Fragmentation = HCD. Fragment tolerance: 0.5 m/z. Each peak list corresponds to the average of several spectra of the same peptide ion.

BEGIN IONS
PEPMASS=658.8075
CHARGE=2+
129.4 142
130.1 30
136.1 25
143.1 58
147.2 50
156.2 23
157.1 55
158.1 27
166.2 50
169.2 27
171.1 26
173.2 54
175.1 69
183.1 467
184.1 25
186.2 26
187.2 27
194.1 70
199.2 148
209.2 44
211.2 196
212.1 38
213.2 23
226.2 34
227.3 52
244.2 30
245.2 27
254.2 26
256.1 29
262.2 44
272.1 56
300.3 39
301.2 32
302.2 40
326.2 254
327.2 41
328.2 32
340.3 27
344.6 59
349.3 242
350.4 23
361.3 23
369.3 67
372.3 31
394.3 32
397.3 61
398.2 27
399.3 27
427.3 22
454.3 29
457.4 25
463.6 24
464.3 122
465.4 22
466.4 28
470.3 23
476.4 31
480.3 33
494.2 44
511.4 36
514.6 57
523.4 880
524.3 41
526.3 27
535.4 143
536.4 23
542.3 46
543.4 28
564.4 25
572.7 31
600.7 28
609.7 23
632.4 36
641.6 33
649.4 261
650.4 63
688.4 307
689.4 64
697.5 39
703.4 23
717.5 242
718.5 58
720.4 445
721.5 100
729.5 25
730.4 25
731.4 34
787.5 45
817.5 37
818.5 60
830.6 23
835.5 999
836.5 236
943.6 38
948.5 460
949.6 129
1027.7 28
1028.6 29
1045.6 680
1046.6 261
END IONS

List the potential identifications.
GDVPLDANADSSR (0.99)

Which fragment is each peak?
173.2 (b_2), 175.1 (y_1), 254.2 (b_3-H2O), 262.2 (y_2), 272.1 (b_3), 349.3 (y_3), 350.4 (y_3 M+1), 369.3 (b_4), 454.3 (a_5), 464.3 (y_4), 465.4 (y_4 M+1), 523.4 (y_10++), 535.4 (y_5), 536.4 (y_5 M+1), 649.4 (y_6), 720.4 (y_7), 721.5 (y_7 M+1), 817.5 (y_8-H2O), 818.5 (y_8-NH3), 835.5 (y_8), 948.5 (y_9), 949.6 (y_9 M+1), 1028.6 (y_10-NH3), 1045.6 (y_10), 1046.6 (y_10 M+1)

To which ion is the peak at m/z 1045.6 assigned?
The peak at m/z 1045.6 comes from y_10, that is, the last 10 residues (PLDANADSSR), charge 1+.

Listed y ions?
y1, y2, y3, y4, y5, y6, y7, y8, y9 and y10.

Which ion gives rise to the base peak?
What appears at m/z 835.5 is y_8, namely the last 8 residues (DANADSSR), charge 1+.